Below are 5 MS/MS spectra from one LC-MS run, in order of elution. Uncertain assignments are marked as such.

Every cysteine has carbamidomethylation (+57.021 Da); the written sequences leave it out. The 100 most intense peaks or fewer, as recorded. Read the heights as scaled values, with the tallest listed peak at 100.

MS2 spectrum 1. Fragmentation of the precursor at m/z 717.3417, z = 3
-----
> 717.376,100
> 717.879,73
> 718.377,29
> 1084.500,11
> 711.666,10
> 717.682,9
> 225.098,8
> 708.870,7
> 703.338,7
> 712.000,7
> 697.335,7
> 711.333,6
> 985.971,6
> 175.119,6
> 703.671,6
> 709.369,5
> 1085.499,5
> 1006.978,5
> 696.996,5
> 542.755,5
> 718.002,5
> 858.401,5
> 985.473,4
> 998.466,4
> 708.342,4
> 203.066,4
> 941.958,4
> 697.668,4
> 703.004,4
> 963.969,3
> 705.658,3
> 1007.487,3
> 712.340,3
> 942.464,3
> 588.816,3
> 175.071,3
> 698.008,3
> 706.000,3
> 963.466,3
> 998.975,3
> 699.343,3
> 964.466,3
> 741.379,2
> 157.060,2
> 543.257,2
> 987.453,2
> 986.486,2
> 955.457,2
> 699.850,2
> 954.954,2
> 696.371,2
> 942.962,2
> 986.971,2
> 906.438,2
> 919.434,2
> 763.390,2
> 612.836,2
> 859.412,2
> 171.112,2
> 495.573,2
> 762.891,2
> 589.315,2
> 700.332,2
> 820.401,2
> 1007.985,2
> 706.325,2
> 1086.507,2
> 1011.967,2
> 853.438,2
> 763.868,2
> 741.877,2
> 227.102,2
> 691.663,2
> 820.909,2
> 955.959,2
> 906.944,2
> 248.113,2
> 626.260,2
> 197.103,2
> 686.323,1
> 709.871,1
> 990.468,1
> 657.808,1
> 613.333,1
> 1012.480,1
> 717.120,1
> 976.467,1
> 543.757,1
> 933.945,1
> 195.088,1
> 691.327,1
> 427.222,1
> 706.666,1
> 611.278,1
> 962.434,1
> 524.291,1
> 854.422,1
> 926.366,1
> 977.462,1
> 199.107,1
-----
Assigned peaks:
y1: 175.119
a2: 197.103
b2: 225.098
y11^2+: 612.836
y11^2+ iso1: 613.333
b6: 626.260
precursor-H2O^3+: 711.333
precursor-NH3^3+: 711.666
precursor-NH3^3+ iso1: 712.000
precursor-NH3^3+ iso2: 712.340
y14^2+: 762.891
y14^2+ iso1: 763.390
y15^2+: 820.401
y15^2+ iso1: 820.909
y8: 854.422
y17-NH3^2+: 919.434
b9: 926.366
y18-NH3^2+: 954.954
y18-NH3^2+ iso1: 955.457
y18-NH3^2+ iso2: 955.959
y18^2+: 963.466
y18^2+ iso1: 963.969
y18^2+ iso2: 964.466
y19-NH3^2+: 998.466
y19-NH3^2+ iso1: 998.975
y19^2+: 1006.978
y19^2+ iso1: 1007.487
y19^2+ iso2: 1007.985
ID: HSASQDGQDTIRGHPGSSR(cit)R - 25% or HSASQDGQDTIR(cit)GHPGSSRR - 10% or anything else - 65%

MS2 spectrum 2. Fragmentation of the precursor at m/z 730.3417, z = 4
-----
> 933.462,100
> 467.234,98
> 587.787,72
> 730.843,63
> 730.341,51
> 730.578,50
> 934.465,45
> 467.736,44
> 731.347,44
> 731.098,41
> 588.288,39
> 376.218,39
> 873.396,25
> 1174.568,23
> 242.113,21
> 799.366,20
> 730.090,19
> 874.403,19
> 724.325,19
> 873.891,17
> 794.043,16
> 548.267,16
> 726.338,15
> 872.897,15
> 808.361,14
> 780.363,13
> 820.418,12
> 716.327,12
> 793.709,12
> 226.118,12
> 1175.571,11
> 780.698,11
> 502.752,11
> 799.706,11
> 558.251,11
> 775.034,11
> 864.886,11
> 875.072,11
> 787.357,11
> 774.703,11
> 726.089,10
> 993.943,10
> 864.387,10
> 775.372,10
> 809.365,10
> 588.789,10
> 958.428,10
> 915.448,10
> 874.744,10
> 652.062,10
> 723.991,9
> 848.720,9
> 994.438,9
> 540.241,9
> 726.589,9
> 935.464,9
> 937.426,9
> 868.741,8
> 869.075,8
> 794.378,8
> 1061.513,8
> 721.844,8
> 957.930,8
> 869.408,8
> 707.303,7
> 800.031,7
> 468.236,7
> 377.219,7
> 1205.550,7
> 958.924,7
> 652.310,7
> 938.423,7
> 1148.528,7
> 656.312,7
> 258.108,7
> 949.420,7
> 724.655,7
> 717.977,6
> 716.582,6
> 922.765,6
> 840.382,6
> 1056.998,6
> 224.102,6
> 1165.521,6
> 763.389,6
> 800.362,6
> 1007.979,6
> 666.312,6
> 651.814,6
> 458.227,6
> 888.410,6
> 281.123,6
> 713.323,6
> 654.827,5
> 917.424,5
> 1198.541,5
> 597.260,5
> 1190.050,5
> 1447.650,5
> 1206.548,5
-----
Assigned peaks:
b3-H2O: 224.102
internal-PQ: 226.118
b3: 242.113
internal-P(ox)GS: 258.108
b4-H2O: 281.123
y4: 376.218
y4 iso1: 377.219
y10-H2O^2+: 458.227
y10^2+: 467.234
y10^2+ iso1: 467.736
y10^2+ iso2: 468.236
y11^2+: 502.752
y18^3+: 540.241
y6: 548.267
internal-P(ox)GSKGD: 558.251
y13^2+: 587.787
y13^2+ iso1: 588.288
y13^2+ iso2: 588.789
y14^2+: 652.310
y16^2+: 724.325
precursor-NH3^4+: 726.089
precursor-NH3^4+ iso1: 726.338
precursor-NH3^4+ iso2: 726.589
precursor^4+: 730.341
y8: 763.389
a10: 780.363
b19-H2O^2+: 799.366
b10: 808.361
b10 iso1: 809.365
y9: 820.418
b20-NH3^2+: 864.387
b20-NH3^2+ iso1: 864.886
b20^2+: 872.897
b20^2+ iso1: 873.396
b20^2+ iso2: 873.891
y10-H2O: 915.448
y10: 933.462
y10 iso1: 934.465
y10 iso2: 935.464
b22-NH3^2+: 949.420
b22^2+: 957.930
b22^2+ iso1: 958.428
b22^2+ iso2: 958.924
y12: 1061.513
y13: 1174.568
y13 iso1: 1175.571
b28-H2O^2+: 1205.550
y16: 1447.650
ID: GPSGPQGP(ox)GGPP(ox)GPKGNSGEP(ox)GAP(ox)GSKGDTGAK - 40% or GPSGP(ox)QGPGGPP(ox)GPKGNSGEP(ox)GAP(ox)GSKGDTGAK - 20% or anything else - 40%

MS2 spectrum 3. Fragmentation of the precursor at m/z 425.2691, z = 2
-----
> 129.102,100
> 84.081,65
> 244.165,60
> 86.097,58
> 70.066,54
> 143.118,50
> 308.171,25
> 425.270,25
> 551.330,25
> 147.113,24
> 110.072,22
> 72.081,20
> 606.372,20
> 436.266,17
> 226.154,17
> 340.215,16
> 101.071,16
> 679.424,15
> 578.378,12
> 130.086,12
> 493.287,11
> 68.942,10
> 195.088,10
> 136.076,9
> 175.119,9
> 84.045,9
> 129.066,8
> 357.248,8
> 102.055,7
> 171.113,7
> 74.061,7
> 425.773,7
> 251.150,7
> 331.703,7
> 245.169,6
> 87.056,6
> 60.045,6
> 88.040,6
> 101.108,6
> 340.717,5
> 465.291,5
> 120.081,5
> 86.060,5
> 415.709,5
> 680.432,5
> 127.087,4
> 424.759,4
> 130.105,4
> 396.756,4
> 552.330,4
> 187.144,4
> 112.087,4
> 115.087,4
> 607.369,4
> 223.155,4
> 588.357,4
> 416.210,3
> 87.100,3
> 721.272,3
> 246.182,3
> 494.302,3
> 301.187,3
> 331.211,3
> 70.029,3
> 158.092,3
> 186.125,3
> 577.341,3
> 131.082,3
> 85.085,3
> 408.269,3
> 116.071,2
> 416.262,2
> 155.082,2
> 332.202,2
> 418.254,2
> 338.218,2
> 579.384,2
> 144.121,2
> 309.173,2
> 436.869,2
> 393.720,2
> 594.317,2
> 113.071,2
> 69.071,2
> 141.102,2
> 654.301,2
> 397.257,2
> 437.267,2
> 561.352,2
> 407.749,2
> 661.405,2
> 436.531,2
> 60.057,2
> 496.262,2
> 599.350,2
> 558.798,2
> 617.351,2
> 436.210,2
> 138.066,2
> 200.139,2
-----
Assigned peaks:
immonium P: 70.066
immonium K-NH3: 84.081
immonium K-NH3 iso1: 85.085
immonium L/I: 86.097
immonium L/I iso1: 87.100
immonium K: 101.108
immonium H: 110.072
y1-H2O: 129.102
y1-NH3: 130.086
y1-H2O iso1: 130.105
a2: 143.118
a2 iso1: 144.121
y1: 147.113
b2: 171.113
internal-KG: 186.125
internal-GH: 195.088
internal-HL-CO: 223.155
y2-H2O: 226.154
y2: 244.165
y2 iso1: 245.169
internal-HL: 251.150
internal-GHL: 308.171
internal-GHL iso1: 309.173
y6-NH3^2+: 331.703
y6-NH3^2+ iso1: 332.202
b4-H2O: 338.218
y6^2+: 340.215
y6^2+ iso1: 340.717
y3: 357.248
y7^2+: 396.756
y7^2+ iso1: 397.257
precursor-H2O^2+: 416.262
precursor^2+: 425.270
precursor^2+ iso1: 425.773
internal-LKGH: 436.266
internal-LKGH iso1: 437.267
a5: 465.291
b5: 493.287
y5: 551.330
y5 iso1: 552.330
a6: 578.378
a6 iso1: 579.384
b6-H2O: 588.357
b6: 606.372
y6: 679.424
y6 iso1: 680.432
ID: GLKGHLPK - 99%

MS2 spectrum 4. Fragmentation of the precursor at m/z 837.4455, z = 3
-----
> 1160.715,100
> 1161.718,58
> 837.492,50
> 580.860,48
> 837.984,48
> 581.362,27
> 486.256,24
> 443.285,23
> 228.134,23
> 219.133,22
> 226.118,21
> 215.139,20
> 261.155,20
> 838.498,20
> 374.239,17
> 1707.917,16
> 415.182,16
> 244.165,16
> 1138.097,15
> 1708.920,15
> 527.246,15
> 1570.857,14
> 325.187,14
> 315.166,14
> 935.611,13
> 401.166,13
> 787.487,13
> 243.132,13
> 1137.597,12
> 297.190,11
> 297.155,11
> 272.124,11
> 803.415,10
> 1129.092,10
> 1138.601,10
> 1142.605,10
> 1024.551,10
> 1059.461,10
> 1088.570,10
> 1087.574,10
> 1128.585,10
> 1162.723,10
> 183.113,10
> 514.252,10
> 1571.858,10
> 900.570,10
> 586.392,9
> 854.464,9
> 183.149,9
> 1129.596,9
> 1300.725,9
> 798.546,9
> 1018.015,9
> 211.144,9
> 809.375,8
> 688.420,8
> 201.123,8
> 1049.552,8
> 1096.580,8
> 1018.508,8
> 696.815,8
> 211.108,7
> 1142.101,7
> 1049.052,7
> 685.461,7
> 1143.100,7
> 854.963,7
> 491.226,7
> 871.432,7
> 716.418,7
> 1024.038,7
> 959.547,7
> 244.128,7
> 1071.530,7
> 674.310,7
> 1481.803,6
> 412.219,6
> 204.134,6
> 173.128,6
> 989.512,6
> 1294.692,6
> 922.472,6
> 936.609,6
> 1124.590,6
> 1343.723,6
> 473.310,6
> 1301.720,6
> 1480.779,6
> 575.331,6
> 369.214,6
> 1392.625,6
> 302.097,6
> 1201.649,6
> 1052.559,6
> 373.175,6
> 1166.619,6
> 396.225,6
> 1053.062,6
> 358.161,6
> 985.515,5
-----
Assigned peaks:
y2-H2O: 201.123
b2-NH3: 211.108
y2: 219.133
b2: 228.134
b3-H2O: 297.155
b3: 315.166
b4-H2O: 396.225
internal-LFLV: 473.310
y8: 803.415
b15^2+: 854.464
b15^2+ iso1: 854.963
y19^2+: 1049.052
y19^2+ iso1: 1049.552
b19^2+: 1052.559
b19^2+ iso1: 1053.062
b20-NH3^2+: 1087.574
b21-H2O^2+: 1137.597
b21-H2O^2+ iso1: 1138.097
b21-H2O^2+ iso2: 1138.601
y21^2+: 1142.101
y21^2+ iso1: 1142.605
y21^2+ iso2: 1143.100
b14: 1570.857
b14 iso1: 1571.858
b15: 1707.917
b15 iso1: 1708.920
ID: LNSVQSSERPLFLVHPIEGSTTV - 90%

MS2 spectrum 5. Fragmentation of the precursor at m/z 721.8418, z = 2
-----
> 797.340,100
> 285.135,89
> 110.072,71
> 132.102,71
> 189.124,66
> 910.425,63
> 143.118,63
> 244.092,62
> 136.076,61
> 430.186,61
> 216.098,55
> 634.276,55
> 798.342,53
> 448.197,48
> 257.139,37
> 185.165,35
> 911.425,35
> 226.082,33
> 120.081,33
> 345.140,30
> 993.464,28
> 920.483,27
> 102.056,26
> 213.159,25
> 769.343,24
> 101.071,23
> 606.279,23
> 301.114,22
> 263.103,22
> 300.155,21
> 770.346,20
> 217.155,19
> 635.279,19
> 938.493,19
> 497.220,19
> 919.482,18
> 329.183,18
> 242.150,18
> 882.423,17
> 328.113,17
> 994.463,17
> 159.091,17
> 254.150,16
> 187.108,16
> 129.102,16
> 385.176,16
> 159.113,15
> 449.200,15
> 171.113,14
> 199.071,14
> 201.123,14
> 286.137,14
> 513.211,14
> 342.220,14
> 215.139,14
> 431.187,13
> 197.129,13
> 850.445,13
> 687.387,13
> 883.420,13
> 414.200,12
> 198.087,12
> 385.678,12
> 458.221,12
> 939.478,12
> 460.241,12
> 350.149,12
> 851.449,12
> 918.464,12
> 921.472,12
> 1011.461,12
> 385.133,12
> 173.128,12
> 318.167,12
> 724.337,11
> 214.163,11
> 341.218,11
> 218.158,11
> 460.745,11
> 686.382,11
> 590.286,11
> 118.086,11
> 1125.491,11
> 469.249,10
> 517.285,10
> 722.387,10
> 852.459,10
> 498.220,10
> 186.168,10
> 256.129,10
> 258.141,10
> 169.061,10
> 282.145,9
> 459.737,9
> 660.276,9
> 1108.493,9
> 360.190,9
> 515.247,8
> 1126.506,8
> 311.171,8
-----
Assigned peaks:
immonium E: 102.056
immonium H: 110.072
immonium F: 120.081
y1: 132.102
immonium Y: 136.076
immonium W: 159.091
y2-H2O: 171.113
y2: 189.124
internal-LT-H2O: 197.129
internal-TN-H2O: 198.087
internal-LT: 215.139
internal-TN: 216.098
internal-NE-H2O: 226.082
internal-NE: 244.092
a2: 257.139
a2 iso1: 258.141
b2: 285.135
b2 iso1: 286.137
y3-H2O: 300.155
internal-NEG: 301.114
internal-LTN-H2O: 311.171
y3: 318.167
internal-LTN: 329.183
internal-TNE: 345.140
internal-YW: 350.149
y4-H2O: 414.200
b3-H2O: 430.186
b3-H2O iso1: 431.187
b3: 448.197
b3 iso1: 449.200
internal-LTNE: 458.221
internal-FYW: 497.220
internal-FYW iso1: 498.220
internal-YWY: 513.211
y5-H2O: 515.247
a4: 606.279
b4: 634.276
b4 iso1: 635.279
a5: 769.343
a5 iso1: 770.346
b5: 797.340
b5 iso1: 798.342
b6: 910.425
b6 iso1: 911.425
b7-H2O: 993.464
b7-H2O iso1: 994.463
b8-NH3: 1108.493
ID: HFYWYLTNEGI - 99%

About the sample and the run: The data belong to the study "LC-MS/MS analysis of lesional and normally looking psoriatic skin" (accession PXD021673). Sample species: Homo sapiens. Sample details: material: healthy skin; clinical group: healthy volunteer. The peptides come from proteins digested with trypsin. The instrument in this experiment was Q Exactive; ions were fragmented by HCD.